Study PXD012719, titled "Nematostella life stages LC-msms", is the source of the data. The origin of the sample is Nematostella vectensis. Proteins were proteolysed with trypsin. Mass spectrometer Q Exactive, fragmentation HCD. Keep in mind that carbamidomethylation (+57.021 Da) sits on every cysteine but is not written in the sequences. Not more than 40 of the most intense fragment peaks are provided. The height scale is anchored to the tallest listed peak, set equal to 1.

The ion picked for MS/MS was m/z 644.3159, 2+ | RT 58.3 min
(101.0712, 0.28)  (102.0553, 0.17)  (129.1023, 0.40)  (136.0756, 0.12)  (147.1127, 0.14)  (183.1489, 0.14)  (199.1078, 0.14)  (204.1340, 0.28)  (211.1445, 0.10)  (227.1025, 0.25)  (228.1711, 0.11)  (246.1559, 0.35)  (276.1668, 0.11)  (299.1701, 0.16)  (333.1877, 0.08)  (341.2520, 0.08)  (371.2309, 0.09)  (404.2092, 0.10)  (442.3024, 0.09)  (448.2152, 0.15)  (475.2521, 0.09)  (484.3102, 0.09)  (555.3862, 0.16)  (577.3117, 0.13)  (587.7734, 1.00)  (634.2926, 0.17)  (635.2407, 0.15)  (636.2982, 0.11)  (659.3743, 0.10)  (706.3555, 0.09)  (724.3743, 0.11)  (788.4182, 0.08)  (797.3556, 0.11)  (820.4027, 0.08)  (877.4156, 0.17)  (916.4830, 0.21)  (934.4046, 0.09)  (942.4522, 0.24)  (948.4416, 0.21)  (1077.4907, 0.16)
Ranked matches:
- IPECEALAAEGK, probability 0.99
Mods: only the fixed ones
Formula: C54H90N14O20S
Error: -0.3 ppm
Explained intensity: 43%
Observed mass: 1286.617 Da
Residues the ladder does not order: A6-L7, A9-E10
Annotation:
102.0553  E immonium
129.1023  y1-H2O
147.1127  y1
183.1489  a2
204.1340  y2
211.1445  b2
404.2092  y4
475.2521  y5
587.7734  y11²⁺
659.3743  y7
788.4182  y8
948.4416  y9
1077.4907  y10